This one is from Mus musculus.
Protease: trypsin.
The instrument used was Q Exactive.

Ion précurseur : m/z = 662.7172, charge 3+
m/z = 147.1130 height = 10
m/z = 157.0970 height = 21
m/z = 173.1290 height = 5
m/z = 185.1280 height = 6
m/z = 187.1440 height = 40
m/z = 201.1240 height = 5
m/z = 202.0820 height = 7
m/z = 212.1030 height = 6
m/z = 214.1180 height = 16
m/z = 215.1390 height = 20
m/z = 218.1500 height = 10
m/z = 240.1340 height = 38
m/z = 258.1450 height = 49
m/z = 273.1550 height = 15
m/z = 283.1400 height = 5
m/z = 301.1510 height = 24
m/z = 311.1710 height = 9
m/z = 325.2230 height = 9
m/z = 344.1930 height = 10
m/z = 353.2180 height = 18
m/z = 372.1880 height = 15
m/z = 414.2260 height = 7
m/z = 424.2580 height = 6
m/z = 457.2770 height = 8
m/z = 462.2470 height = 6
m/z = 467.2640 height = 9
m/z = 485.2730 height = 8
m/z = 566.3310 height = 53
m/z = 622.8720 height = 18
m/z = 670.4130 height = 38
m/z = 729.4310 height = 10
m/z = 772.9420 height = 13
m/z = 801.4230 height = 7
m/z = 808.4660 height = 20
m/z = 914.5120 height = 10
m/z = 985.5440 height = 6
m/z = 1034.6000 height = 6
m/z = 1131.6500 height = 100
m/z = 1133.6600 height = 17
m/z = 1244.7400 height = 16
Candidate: GVTIASGGVLPNIHPELLAK (prob. 0.99)
Chemical formula: C90H152N24O26
Theoretical neutral mass: 1985.1310 Da
Mass error: -0.6 ppm
Explained intensity: 80%
Organism: Mus musculus
Order not shown by the fragments: G1-V2, G7-V9, N12-H14, P15-L18
Identified fragments:
m/z = 147.1130 height = 10 id = y(1)+
m/z = 157.0970 height = 21 id = b(2)+
m/z = 173.1290 height = 5 id = unassigned
m/z = 185.1280 height = 6 id = IA internal
m/z = 187.1440 height = 40 id = TI-CO internal
m/z = 201.1240 height = 5 id = y(2)-NH3+
m/z = 202.0820 height = 7 id = SGG internal
m/z = 212.1030 height = 6 id = PN internal
m/z = 214.1180 height = 16 id = GGV internal
m/z = 215.1390 height = 20 id = TI internal
m/z = 218.1500 height = 10 id = y(2)+
m/z = 240.1340 height = 38 id = b(3)-H2O+
m/z = 258.1450 height = 49 id = b(3)+
m/z = 273.1550 height = 15 id = unassigned
m/z = 283.1400 height = 5 id = unassigned
m/z = 301.1510 height = 24 id = SGGV internal
m/z = 311.1710 height = 9 id = unassigned
m/z = 325.2230 height = 9 id = unassigned
m/z = 344.1930 height = 10 id = unassigned
m/z = 353.2180 height = 18 id = b(4)-H2O+
m/z = 372.1880 height = 15 id = unassigned
m/z = 414.2260 height = 7 id = unassigned
m/z = 424.2580 height = 6 id = b(5)-H2O+
m/z = 457.2770 height = 8 id = unassigned
m/z = 462.2470 height = 6 id = PNIH internal
m/z = 467.2640 height = 9 id = unassigned
m/z = 485.2730 height = 8 id = unassigned
m/z = 566.3310 height = 53 id = y(10)++
m/z = 622.8720 height = 18 id = y(11)++
m/z = 670.4130 height = 38 id = y(6)+
m/z = 729.4310 height = 10 id = y(14)++
m/z = 772.9420 height = 13 id = y(15)++
m/z = 801.4230 height = 7 id = unassigned
m/z = 808.4660 height = 20 id = y(16)++
m/z = 914.5120 height = 10 id = unassigned
m/z = 985.5440 height = 6 id = unassigned
m/z = 1034.6000 height = 6 id = y(9)+
m/z = 1131.6500 height = 100 id = y(10)+
m/z = 1133.6600 height = 17 id = unassigned
m/z = 1244.7400 height = 16 id = y(11)+